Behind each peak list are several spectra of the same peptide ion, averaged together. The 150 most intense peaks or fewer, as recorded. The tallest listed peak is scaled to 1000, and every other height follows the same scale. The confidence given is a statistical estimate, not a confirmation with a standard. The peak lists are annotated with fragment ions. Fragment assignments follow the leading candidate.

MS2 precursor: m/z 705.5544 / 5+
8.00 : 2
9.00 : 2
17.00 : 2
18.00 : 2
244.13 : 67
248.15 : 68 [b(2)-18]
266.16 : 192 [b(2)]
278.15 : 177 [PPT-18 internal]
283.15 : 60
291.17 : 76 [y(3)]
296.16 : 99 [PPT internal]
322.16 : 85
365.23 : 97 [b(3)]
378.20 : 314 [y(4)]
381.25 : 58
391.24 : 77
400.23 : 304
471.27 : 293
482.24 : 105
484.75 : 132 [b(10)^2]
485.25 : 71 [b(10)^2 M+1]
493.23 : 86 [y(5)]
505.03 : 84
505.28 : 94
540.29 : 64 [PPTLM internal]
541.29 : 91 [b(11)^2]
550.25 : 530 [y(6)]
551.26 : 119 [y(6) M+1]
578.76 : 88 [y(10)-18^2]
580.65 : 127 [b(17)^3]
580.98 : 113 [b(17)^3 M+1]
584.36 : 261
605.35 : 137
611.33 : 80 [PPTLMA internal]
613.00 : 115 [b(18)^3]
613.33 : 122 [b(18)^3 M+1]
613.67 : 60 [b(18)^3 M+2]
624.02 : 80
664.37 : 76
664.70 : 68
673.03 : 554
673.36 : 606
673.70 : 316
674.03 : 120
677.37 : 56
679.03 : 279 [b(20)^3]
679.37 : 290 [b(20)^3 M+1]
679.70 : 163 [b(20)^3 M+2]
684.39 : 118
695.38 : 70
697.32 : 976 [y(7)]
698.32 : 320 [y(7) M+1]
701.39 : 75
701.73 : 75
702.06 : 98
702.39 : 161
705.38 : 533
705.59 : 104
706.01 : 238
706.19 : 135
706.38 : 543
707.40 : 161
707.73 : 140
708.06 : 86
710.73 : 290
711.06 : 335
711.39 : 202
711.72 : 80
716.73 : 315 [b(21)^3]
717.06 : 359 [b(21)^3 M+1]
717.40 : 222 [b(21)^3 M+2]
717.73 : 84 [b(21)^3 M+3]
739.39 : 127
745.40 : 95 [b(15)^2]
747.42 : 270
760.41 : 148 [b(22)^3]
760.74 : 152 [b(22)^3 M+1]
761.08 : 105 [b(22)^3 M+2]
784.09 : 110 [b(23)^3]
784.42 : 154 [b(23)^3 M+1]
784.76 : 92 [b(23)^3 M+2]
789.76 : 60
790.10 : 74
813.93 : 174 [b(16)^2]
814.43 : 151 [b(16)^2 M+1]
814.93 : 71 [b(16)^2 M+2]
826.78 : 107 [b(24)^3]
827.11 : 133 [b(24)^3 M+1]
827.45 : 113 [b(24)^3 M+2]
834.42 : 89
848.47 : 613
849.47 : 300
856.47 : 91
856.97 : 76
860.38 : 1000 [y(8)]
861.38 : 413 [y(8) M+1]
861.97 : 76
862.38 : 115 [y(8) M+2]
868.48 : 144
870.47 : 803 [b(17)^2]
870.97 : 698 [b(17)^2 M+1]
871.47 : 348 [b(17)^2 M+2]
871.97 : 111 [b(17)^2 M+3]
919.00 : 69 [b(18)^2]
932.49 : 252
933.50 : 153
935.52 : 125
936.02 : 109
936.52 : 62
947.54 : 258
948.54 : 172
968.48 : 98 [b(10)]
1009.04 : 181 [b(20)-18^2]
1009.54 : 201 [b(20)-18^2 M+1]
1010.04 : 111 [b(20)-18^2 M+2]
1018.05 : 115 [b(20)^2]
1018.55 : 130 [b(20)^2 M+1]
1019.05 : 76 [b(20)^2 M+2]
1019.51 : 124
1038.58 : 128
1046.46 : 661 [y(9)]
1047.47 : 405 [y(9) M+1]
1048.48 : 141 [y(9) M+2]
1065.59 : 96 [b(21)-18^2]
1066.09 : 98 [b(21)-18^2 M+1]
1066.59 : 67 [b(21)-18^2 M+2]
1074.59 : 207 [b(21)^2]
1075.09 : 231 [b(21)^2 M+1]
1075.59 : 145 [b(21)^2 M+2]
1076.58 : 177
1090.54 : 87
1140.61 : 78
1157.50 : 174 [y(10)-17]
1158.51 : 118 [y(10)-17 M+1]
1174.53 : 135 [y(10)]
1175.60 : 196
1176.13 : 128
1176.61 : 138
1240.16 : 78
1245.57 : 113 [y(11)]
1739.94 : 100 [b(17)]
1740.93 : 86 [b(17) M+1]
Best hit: HKVGTATTGDIATVHHLPPTLMAQWYFGDSGSK
ID confidence: 99%
PTMs: none | Molecular formula: C158H239N43O47S | Bond coverage: 19 of 32 | Stretches of unproven order: H1-K2, G4-D10, A12-H15, P19-T20, G31-K33

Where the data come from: Sample species: Escherichia coli. The experiment used HCD for fragmentation.